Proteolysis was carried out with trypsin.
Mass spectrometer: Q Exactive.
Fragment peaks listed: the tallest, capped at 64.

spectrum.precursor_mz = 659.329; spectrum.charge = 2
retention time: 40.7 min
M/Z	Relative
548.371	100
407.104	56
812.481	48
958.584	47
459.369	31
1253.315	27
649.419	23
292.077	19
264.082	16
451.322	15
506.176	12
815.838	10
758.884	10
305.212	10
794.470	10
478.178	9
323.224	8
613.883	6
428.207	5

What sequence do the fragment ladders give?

Precursor m/z 659.329, charge 2+, neutral mass 1316.643 Da.

The y ions, taken from the C-terminus, build up from water plus a proton (19.018):
y1 451.322: +432.304 = K(+304.21)
y2 548.371: +97.049 = P
y3 649.419: +101.048 = T
y4 812.481: +163.062 = Y
What is left from the last y ion to MH+: 505.17 = residues left unassigned

b-ion ladder, read starting at the N-terminus, from a single proton (1.007):
b2 292.077: +291.070 = a gap that fits C(+57.02) + M (order open)
b3 407.104: +115.027 = D
b4 506.176: +99.072 = V

Together the steps give (291.070 Da)DVYTPK(tmtpro), with each open stretch written as its mass.

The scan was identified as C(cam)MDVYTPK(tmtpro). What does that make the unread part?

291.070 = C(cam)M (calculated 291.071)
Its calculated mass is 1316.643 Da, and the precursor gives 1316.643.

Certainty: 0.99
Interpreted peaks: [(548.371, "y(2)"), (407.104, "b(3)"), (812.481, "y(4)"), (649.419, "y(3)"), (292.077, "b(2)"), (264.082, "a(2)"), (451.322, "y(1)"), (506.176, "b(4)"), (305.212, "cleaved tag"), (794.470, "y(4)-H2O"), (478.178, "a(4)")]